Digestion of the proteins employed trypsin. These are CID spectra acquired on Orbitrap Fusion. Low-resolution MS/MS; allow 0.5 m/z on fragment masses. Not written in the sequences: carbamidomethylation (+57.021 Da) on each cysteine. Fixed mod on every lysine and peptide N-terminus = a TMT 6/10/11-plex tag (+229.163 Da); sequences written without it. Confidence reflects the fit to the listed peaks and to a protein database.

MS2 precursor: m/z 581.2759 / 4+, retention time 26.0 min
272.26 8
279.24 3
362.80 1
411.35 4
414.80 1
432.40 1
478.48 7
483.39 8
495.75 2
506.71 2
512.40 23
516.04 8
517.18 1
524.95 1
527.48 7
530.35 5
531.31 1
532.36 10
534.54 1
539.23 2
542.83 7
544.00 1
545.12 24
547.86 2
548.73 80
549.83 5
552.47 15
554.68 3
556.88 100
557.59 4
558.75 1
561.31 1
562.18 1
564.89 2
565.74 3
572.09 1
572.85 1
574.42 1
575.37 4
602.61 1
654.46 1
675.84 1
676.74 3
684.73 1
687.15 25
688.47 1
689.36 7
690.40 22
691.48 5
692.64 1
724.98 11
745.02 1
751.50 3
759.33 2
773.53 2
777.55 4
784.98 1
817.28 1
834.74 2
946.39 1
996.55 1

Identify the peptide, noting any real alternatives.
GSNSDSPPGHPAPAPS[Phospho]PERR
Assignment confidence: 0.95

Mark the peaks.
279.24,y4^2
411.35,y6^2
512.40,y15-98^3
530.35,y10-98^2
545.12,y15^3
556.88,prec-98^4
575.37,b4
690.40,b5
691.48,b5 iso1
724.98,y13^2
751.50,b14^2
759.33,b6-18
773.53,y14^2
777.55,b6
834.74,b16-98^2

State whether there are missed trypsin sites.
The peptide has 1, after R19.

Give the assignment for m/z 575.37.
What appears at m/z 575.37 is b4, namely the first 4 residues (GSNS), charge 1+.